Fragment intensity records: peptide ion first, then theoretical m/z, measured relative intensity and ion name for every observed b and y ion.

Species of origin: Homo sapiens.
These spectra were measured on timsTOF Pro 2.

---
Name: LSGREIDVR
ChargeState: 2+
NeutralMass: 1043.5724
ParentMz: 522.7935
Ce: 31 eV
mz: [274.187,389.214,414.246,543.289,631.341,656.373,771.400]
RelativeIntensity: [100,29,42,34,6,24,100]
annotation: ["y2","y3","b4","b5","y5","b6","b7"]

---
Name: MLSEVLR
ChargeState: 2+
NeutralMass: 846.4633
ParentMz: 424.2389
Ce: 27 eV
mz: [175.119,245.132,332.164,387.271,516.314,603.346,716.430]
RelativeIntensity: [20,9,4,13,10,100,22]
annotation: ["y1","b2","b3","y3","y4","y5","y6"]

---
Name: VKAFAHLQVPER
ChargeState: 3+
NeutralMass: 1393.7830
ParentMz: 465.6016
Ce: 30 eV
mz: [401.214,500.283,628.341,741.425,878.484,949.521]
RelativeIntensity: [24,40,100,58,9,46]
annotation: ["y3","y4","y5","y6","y7","y8"]